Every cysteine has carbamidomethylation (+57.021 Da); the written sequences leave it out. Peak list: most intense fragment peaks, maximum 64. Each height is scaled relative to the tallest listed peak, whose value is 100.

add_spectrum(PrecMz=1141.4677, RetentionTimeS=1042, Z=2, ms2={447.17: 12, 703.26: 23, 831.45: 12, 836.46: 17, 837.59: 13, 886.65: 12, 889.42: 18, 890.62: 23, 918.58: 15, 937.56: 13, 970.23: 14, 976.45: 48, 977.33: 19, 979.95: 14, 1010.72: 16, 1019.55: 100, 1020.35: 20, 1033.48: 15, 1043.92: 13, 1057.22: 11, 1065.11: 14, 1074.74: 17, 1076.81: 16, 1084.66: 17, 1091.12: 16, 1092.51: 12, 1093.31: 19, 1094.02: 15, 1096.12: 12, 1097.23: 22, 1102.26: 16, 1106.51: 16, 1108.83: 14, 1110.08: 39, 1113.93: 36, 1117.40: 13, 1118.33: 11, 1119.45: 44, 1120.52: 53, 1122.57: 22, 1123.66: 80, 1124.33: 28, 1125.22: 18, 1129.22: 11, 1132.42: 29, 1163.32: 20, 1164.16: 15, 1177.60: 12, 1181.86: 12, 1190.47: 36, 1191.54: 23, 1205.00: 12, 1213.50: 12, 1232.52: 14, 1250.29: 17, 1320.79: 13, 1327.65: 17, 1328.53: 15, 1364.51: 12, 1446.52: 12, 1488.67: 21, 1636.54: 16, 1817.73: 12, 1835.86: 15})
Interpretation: EDAGEYECHASN[+0.9840]SQGQASAAAK
Conf.: 65%
Runners-up: -
Neutral mass: 2280.921 Da
Ion assignments: y5 at 447.17, y8 at 703.26, y9 at 831.45, y10 at 918.58, y20^2+ at 1019.55, y11 at 1033.48, b9 at 1091.12, y12 at 1120.52, precursor-H2O^2+ at 1132.42, b12 at 1364.51, y15 at 1488.67, b15 at 1636.54, b17-H2O at 1817.73, b17 at 1835.86

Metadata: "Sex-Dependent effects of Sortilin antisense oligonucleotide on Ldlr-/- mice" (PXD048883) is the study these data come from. The biological source of the sample is Mus musculus. Sample details: material: aortic arch; genotype: Ldlr knockout; medium: high-fat diet; time: 15 weeks of treatment; treatment: control antisense oligonucleotide (ASO-CT). Digested with trypsin. Which instrument and fragmentation? Orbitrap Fusion Lumos and CID. MS2 resolution: low (0.5 m/z tolerance).